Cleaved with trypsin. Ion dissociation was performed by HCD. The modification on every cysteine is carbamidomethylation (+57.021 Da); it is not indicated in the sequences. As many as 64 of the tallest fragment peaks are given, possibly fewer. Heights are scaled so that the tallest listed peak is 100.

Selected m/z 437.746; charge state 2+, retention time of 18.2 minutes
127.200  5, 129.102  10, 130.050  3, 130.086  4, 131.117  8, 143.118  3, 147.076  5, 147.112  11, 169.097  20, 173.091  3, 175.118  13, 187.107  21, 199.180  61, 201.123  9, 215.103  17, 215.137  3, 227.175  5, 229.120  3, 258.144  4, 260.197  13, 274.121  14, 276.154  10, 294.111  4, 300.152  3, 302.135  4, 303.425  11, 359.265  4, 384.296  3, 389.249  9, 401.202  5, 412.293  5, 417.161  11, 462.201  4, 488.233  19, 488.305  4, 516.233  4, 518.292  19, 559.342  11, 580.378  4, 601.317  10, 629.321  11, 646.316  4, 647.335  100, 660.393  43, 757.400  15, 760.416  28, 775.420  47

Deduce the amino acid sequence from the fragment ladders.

The 2+ precursor ion, m/z 437.746, has neutral mass 873.477 Da.

y ladder from the C-terminus, baseline water + proton = 19.018:
y1 147.112: +128.094 = K
y2 260.197: +113.085 = L/I
y3 359.265: +99.068 = V
y4 488.305: +129.040 = E
y5 559.342: +71.037 = A
y6 660.393: +101.051 = T
y7 775.420: +115.027 = D
Taking the last y ion from MH+ leaves 99.06 = V

b ions read from the N-terminal end; the starting point is a proton (1.007):
b2 215.103: +214.096 = a gap (could be D + V, in either order)
b(n) 516.233: +301.130 = a gap of unknown composition
What is left from the last b ion to MH+ less water: 340.24 = a gap of unknown composition

Matched peptide: VDTAEVLK. Calculated mass: 873.481 Da. Telling L from I takes more than these masses.

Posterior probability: 0.99
Ion assignments: 775.420: y(7), 660.393: y(6), 187.107: a(2), 488.233: a(5), 215.103: b(2), 260.197: y(2), 417.161: int. DTAE, 559.342: y(5), 147.112: y(1), 129.102: y(1)-H2O, 401.202: int. TAEV, 359.265: y(3), 516.233: b(5), 488.305: y(4), 130.086: y(1)-NH3, 302.135: int. TAE